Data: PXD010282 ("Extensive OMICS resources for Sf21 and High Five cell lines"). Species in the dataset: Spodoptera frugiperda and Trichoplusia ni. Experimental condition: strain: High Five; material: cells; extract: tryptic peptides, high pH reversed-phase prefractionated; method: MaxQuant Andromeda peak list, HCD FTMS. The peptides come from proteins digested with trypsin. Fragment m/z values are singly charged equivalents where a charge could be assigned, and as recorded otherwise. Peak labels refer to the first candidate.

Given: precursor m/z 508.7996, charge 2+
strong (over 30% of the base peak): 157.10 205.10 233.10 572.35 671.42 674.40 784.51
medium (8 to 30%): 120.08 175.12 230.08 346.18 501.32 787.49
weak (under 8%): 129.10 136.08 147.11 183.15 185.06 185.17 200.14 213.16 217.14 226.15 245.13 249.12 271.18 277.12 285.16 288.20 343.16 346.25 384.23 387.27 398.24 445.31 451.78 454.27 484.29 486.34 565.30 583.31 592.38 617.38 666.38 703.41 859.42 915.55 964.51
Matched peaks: y1 (175.12), y2 (288.20), y3 (387.27), y4 (501.32), y5 (572.35), y6 (671.42), y7 (784.51), y8 (915.55), b2 (233.10), b3 (346.18), y2-NH3 (271.18), y4-NH3 (484.29), a2 (205.10), internal IV-CO (185.17), internal IV (213.16), internal MI-CO (217.14), internal MI (245.13), internal VAN (285.16), internal VANV (384.23), internal IVAN (398.24)
Possible identities:
  TMIVANVLR - high
PTMs: none | Molecular formula: C44H81N13O12S | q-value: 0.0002 | Neutral mass: 1015.585 Da | Order not shown by the fragments: none